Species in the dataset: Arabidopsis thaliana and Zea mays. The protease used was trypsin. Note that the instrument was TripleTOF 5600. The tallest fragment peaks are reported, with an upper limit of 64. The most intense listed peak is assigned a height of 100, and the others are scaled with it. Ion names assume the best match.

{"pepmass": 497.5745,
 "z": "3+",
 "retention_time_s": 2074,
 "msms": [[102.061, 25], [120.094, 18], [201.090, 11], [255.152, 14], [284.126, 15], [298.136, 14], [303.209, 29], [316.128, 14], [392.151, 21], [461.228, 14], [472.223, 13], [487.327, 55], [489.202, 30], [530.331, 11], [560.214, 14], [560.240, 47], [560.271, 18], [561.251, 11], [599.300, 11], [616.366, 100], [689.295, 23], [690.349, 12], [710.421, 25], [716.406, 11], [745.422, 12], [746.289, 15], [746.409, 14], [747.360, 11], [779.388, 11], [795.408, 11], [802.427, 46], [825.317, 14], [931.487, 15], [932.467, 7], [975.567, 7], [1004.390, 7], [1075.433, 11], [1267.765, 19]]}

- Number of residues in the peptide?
  The peptide is 14 residues long.

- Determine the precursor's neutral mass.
  Neutral mass: 1489.702 Da; formula: (m/z − 1.00728) × 3.

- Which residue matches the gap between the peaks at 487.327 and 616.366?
  The separation is 129.039, consistent with glutamate (E) at residue mass 129.043.

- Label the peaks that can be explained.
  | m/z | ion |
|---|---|
| 616.366 | y6 |
| 487.327 | y5 |
| 560.240 | b5 |
| 802.427 | y8 |
| 489.202 | b4 |
| 303.209 | y3 |
| 689.295 | b6 |
| 392.151 | b3 |
| 284.126 | DPA internal |
| 746.289 | b7 |
| 931.487 | y9 |
| 745.422 | y7 |
| 599.300 | y12-NH3 2+ |
| 561.251 | b5 13C |
| 1075.433 | b10 |
| 201.090 | AE internal |
| 1004.390 | b9 |

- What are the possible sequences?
  FEDPAEGEEALVGK [very strong, 99%]

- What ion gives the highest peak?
  That's y6 at m/z 616.366, in other words the last 6 residues (EALVGK), charge 1+.

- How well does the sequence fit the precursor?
  Calc. m/z 497.5718, error +5.4 ppm.

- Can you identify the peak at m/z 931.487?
  That peak, m/z 931.487, is y9: the last 9 residues (EGEEALVGK), charge 1+.